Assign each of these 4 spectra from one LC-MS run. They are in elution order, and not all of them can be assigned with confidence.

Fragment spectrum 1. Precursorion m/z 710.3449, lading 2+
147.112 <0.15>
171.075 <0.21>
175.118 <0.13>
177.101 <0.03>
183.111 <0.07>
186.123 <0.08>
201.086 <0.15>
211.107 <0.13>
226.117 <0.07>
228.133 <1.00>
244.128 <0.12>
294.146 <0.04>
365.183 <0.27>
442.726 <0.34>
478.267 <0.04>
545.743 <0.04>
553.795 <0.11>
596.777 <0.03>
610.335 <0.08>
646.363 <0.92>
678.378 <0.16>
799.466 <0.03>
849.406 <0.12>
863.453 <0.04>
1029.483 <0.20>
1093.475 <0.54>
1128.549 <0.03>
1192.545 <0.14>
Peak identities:
m/z 147.11: y1
m/z 294.15: y2
m/z 365.18: y3
m/z 478.27: y4
m/z 849.41: y7
m/z 1093.48: y9
m/z 1192.55: y10
m/z 596.78: y10++
m/z 228.13: b2
m/z 1029.48: y9-CH4SO
m/z 1128.55: y10-CH4SO
m/z 211.11: b2-NH3
Match: LNVDENQEIAM(+15.99)K [0.99]
Molecular formula: C58H98N16O23S
Calculated mass: 1418.6711 Da
Mass error: +2.9 ppm

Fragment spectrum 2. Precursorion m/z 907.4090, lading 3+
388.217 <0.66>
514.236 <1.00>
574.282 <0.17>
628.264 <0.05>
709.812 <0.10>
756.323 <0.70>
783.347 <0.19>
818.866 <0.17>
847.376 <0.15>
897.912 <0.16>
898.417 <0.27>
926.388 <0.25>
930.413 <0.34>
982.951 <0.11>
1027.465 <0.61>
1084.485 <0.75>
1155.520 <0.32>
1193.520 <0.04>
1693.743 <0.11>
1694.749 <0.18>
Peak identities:
m/z 1693.74: y15
m/z 847.38: y15++
m/z 1084.49: b19++
m/z 1193.52: y21-H2O++
m/z 1694.75: y15 isotope
Match: TVDGVNNYYDNPNLKDSEEGSFNK with an M+1 precursor [0.40]

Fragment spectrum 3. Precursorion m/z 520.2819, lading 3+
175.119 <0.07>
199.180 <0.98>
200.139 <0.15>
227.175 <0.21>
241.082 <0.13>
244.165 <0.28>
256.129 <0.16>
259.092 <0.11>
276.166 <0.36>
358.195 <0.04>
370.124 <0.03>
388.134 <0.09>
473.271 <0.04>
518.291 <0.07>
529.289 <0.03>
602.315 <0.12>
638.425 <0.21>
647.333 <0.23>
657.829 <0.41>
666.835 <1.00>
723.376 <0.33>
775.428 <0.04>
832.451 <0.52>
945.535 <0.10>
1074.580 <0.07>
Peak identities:
m/z 175.12: y1
m/z 276.17: y2
m/z 518.29: y4
m/z 647.33: y5
m/z 775.43: y6
m/z 832.45: y7
m/z 945.54: y8
m/z 473.27: y8++
m/z 1074.58: y9
m/z 602.32: y10++
m/z 666.84: y11++
m/z 723.38: y12++
m/z 227.18: b2
m/z 657.83: y11-H2O++
m/z 199.18: a2
m/z 241.08: internal Q(+0.98)E-H2O
m/z 259.09: internal Q(+0.98)E
m/z 370.12: internal Q(+0.98)EE-H2O
m/z 388.13: internal Q(+0.98)EE
Match: LIQ(+0.98)EELGKQ(+0.98)LETR [0.99]
Molecular formula: C67H115N17O25
Calculated mass: 1557.8250 Da
Mass error: -0.7 ppm

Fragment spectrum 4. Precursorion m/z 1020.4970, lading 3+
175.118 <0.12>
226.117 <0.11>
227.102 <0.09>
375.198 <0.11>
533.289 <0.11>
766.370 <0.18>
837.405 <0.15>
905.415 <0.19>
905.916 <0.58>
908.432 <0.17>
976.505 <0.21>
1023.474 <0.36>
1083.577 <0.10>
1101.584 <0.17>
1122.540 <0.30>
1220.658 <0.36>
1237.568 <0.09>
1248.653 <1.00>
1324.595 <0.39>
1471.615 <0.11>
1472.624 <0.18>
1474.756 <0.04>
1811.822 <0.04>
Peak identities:
m/z 175.12: y1
m/z 375.20: y3
m/z 766.37: y6
m/z 837.41: y7
m/z 1023.47: y9
m/z 1122.54: y10
m/z 1237.57: y11
m/z 1324.60: y12
m/z 1471.62: y13
m/z 905.42: y16++
m/z 1101.58: b11
m/z 1248.65: b12
m/z 1083.58: b11-H2O
m/z 1220.66: a12
m/z 226.12: internal PQ
m/z 905.92: y16++ isotope
m/z 1472.62: y13 isotope
Match: TGIRPSTITSSFPQLM(+15.99)SN(+0.98)VDAAYEVAER with an M+2 precursor [0.90]
Molecular formula: C131H209N35O47S
Calculated mass: 3056.4761 Da

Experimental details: Calculus demineralized in EDTA, SP3 protocol (GuHCl, TCEP, CAA, magnetic beads), trypsin digestion, C18 StageTip desalting; nanoACQUITY C18 HSS T3 nanoLC, Q Exactive DDA top-12 HCD, positive mode. enzyme=trypsin. The mass spectrometer was Q Exactive.